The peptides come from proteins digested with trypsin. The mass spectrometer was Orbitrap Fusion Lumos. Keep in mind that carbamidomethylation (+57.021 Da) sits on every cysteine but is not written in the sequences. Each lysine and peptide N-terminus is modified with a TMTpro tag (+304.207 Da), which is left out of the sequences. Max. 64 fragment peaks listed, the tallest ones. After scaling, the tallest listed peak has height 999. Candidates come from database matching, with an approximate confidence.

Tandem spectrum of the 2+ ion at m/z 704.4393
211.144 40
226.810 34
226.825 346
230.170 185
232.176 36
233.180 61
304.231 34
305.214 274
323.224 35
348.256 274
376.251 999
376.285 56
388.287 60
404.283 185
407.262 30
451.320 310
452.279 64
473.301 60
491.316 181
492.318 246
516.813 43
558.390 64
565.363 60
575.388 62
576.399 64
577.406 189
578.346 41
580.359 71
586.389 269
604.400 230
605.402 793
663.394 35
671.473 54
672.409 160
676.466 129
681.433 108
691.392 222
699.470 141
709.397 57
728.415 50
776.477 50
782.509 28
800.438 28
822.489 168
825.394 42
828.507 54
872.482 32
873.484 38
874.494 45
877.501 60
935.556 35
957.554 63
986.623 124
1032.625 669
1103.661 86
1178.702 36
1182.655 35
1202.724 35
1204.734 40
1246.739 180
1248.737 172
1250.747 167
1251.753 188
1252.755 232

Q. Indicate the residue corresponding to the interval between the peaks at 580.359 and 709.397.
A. The residue mass of threonine (T) with formylation is 129.043, which matches the gap of 129.038.

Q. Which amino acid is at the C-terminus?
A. Lysine, written K.

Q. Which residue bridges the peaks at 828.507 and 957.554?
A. A residue mass of 129.043, that of glutamate (E), matches the observed gap of 129.047.

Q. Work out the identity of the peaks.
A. intact tag 305.21 | a1 348.26 | b1 376.25 | y1 451.32 | b2 473.30 | y6²⁺ 516.81 | a3 558.39 | y2 580.36 | b3 586.39 | a4 671.47 | y3-H2O 691.39 | b4 699.47 | y3 709.40 | y4 822.49 | b5 828.51 | y5 935.56 | b6 957.55 | y6 1032.63

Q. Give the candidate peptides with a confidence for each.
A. APLIT(fo)EK, probable, 90%

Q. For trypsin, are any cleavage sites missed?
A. Zero.

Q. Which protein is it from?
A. Large ribosomal subunit protein uL23 (rplW, Q6MJ16), residues 7 to 13; the same sequence is also encoded elsewhere (other genes: 1).